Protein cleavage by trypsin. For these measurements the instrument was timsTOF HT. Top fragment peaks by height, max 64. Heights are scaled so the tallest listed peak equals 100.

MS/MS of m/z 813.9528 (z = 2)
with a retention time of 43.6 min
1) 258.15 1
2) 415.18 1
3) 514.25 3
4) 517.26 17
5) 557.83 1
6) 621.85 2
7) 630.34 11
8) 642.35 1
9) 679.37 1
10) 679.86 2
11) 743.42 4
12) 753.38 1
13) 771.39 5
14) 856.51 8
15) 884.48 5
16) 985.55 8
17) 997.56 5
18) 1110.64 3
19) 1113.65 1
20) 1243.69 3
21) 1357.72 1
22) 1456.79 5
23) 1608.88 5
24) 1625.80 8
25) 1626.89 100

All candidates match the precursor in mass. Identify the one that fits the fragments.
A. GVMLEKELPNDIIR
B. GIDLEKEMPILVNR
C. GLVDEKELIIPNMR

Pick C, GLVDEKELIIPNMR. Count of matched b and y ions: 1 for A, 1 for B and 16 for C.

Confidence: confident
Peaks accounted for: 258.15 internal EK; 514.25 b5; 517.26 y4; 621.85 y10++; 630.34 y5; 642.35 b6; 679.37 y11++; 743.42 y6; 753.38 b7-H2O; 771.39 b7; 856.51 y7; 884.48 b8; 985.55 y8; 997.56 b9; 1110.64 b10; 1113.65 y9; 1357.72 y11; 1456.79 y12; 1626.89 prec